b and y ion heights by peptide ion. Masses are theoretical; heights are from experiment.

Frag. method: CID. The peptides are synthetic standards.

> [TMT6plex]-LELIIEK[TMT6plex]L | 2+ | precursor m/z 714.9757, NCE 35
343.254 11.0 (b1)
472.297 31.0 (b2)
489.360 17.0 (y2)
543.852 2.0 (y7^2+)
585.381 25.0 (b3)
618.402 14.0 (y3)
649.428 100.0 (b7^2+)
698.465 26.0 (b4)
731.486 22.0 (y4)
811.549 9.0 (b5)
844.570 17.0 (y5)
940.592 13.0 (b6)
957.655 26.0 (y6)
1086.697 15.0 (y7)

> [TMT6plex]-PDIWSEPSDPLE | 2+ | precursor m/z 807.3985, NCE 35
261.145 1.0 (y2)
358.197 11.0 (y3)
442.250 3.0 (b2)
473.224 3.0 (y4)
555.334 4.0 (b3)
560.256 1.0 (y5)
657.309 100.0 (y6)
741.413 13.0 (b4)
786.352 21.0 (y7)
828.445 6.0 (b5)
873.384 6.0 (y8)
957.488 99.0 (b6)
1054.541 2.0 (b7)
1059.463 3.0 (y9)
1141.573 3.0 (b8)
1256.600 20.0 (b9)

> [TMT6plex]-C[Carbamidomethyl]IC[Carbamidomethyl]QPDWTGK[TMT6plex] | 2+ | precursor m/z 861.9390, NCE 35
376.276 23.0 (y1)
390.201 20.0 (b1)
433.297 16.0 (y2)
503.285 14.0 (b2)
534.345 16.0 (y3)
663.316 16.0 (b3)
720.424 100.0 (y4)
791.374 51.0 (b4)
835.451 5.0 (y5)
888.427 2.0 (b5)
932.504 67.0 (y6)
1003.454 82.0 (b6)
1060.562 6.0 (y7)
1189.533 11.0 (b7)
1220.593 24.0 (y8)
1290.581 7.0 (b8)
1333.677 13.0 (y9)
1347.602 4.0 (b9)

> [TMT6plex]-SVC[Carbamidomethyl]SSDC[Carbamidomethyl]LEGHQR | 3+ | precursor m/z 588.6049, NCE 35
175.119 7.7 (y1)
303.178 23.1 (y2)
317.202 7.7 (b1)
370.196 7.7 (y6^2+)
416.271 23.1 (b2)
440.236 23.1 (y3)
450.211 46.1 (y7^2+)
497.258 69.2 (y4)
507.725 23.1 (y8^2+)
551.241 23.1 (y9^2+)
576.301 100.0 (b3)
626.300 69.2 (y5)
663.333 23.1 (b4)
674.772 7.7 (y11^2+)
731.319 23.1 (b11^2+)
739.385 30.8 (y6)
750.365 23.1 (b5)
795.348 23.1 (b12^2+)
865.392 30.8 (b6)
899.415 7.7 (y7)
1025.423 23.1 (b7)

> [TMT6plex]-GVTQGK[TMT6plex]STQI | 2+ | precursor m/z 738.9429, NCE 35
287.192 6.0 (b1)
386.260 11.0 (b2)
487.308 6.0 (b3)
515.326 14.0 (b6^2+)
546.317 2.0 (y8^2+)
558.843 9.0 (b7^2+)
595.851 10.0 (y9^2+)
609.366 21.0 (b8^2+)
615.366 9.0 (b4)
672.388 8.0 (b5)
673.396 100.0 (b9^2+)
805.498 3.0 (y5)
862.520 12.0 (y6)
990.578 5.0 (y7)
1029.646 2.0 (b6)
1091.626 16.0 (y8)
1116.678 1.0 (b7)
1190.694 4.0 (y9)

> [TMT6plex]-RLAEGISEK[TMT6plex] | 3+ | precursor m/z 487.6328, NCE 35
188.642 4.0 (y1^2+)
193.639 4.0 (b1^2+)
250.181 5.0 (b2^2+)
285.700 7.0 (b3^2+)
350.221 42.0 (b4^2+)
353.221 4.0 (y4^2+)
376.276 64.0 (y1)
378.732 46.0 (b5^2+)
386.271 8.0 (b1)
435.274 29.0 (b6^2+)
446.253 8.0 (y6^2+)
478.790 58.0 (b7^2+)
499.355 6.0 (b2)
505.318 30.0 (y2)
538.313 4.0 (y8^2+)
543.311 27.0 (b8^2+)
570.393 12.0 (b3)
592.350 100.0 (y3)
699.435 8.0 (b4)
705.434 6.0 (y4)
756.457 11.0 (b5)
762.456 23.0 (y5)
869.541 7.0 (b6)
891.498 1.0 (y6)
1085.615 3.0 (b8)

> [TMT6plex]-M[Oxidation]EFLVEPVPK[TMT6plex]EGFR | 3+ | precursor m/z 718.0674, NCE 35
377.206 1.0 (b1)
379.209 17.0 (y3)
433.258 2.0 (y5^2+)
481.785 27.0 (y6^2+)
506.248 4.0 (b2)
508.251 2.0 (y4)
579.845 100.0 (y8^2+)
644.367 9.0 (y9^2+)
653.317 6.0 (b3)
693.901 7.0 (y10^2+)
750.443 6.0 (y11^2+)
766.401 14.0 (b4)
822.975 3.0 (b10^2+)
823.977 17.0 (y12^2+)
865.469 11.0 (b5)
887.497 18.0 (b11^2+)
888.498 16.0 (y13^2+)
962.562 30.0 (y6)
989.542 9.0 (b13^2+)
994.512 34.0 (b6)
1061.630 1.0 (y7)
1158.683 10.0 (y8)
1190.633 2.0 (b8)
1287.726 2.0 (y9)

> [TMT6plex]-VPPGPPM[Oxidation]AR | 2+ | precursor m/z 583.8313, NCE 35
329.239 70.9 (b1)
371.189 3.2 (y7^2+)
419.716 35.5 (y8^2+)
426.291 3.2 (b2)
644.318 3.2 (y6)
677.418 3.2 (b5)
741.371 6.5 (y7)
774.471 41.9 (b6)
838.424 100.0 (y8)
992.544 3.2 (b8)

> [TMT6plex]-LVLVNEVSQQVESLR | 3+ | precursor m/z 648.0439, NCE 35
288.203 8.2 (y2)
343.254 5.5 (b1)
375.235 57.5 (y3)
430.235 5.5 (y7^2+)
442.323 9.6 (b2)
473.751 19.2 (y8^2+)
504.278 56.1 (y4)
523.285 95.9 (y9^2+)
555.407 15.1 (b3)
587.807 4.1 (y10^2+)
603.346 43.8 (y5)
654.475 20.5 (b4)
731.405 24.7 (y6)
768.518 11.0 (b5)
800.439 4.1 (y14^2+)
859.463 13.7 (y7)
897.561 43.8 (b6)
946.495 47.9 (y8)
996.629 31.5 (b7)
1045.564 100.0 (y9)
1083.661 6.8 (b8)
1211.720 5.5 (b9)

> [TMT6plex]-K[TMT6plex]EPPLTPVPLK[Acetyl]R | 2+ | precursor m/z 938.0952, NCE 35
376.245 5.0 (y6^2+)
458.309 1.0 (y3)
555.361 10.0 (y4)
562.858 2.0 (b6^2+)
580.364 1.0 (y10^2+)
587.428 32.0 (b1)
611.384 2.0 (b7^2+)
644.885 1.0 (y11^2+)
654.430 1.0 (y5)
660.918 4.0 (b8^2+)
709.445 2.0 (b9^2+)
716.471 70.0 (b2)
751.482 15.0 (y6)
765.987 2.0 (b10^2+)
813.523 4.0 (b3)
851.039 5.0 (b11^2+)
852.530 9.0 (y7)
910.576 11.0 (b4)
965.614 2.0 (y8)
1023.660 8.0 (b5)
1062.667 7.0 (y9)
1124.708 8.0 (b6)
1159.720 100.0 (y10)
1288.762 15.0 (y11)
1320.829 16.0 (b8)
1530.966 1.0 (b10)
1701.072 8.0 (b11)

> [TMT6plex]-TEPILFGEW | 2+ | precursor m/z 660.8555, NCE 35
205.097 20.0 (y1)
334.140 11.0 (y2)
391.161 37.0 (y3)
460.260 12.0 (b2)
538.230 33.0 (y4)
557.313 2.0 (b3)
651.314 25.0 (y5)
670.397 27.0 (b4)
783.481 56.0 (b5)
861.451 10.0 (y7)
930.550 100.0 (b6)
987.571 8.0 (b7)
1116.614 50.0 (b8)

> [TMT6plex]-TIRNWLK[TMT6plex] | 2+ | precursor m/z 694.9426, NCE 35
331.218 13.0 (b1)
376.276 100.0 (y1)
444.302 13.0 (b2)
450.766 6.5 (b5^2+)
473.295 8.7 (y5^2+)
489.360 34.8 (y2)
507.308 13.0 (b6^2+)
529.837 17.4 (y6^2+)
600.403 45.7 (b3)
675.439 39.1 (y3)
714.446 19.6 (b4)
789.482 63.0 (y4)
900.525 19.6 (b5)
945.583 10.9 (y5)
1013.609 69.6 (b6)
1058.667 13.0 (y6)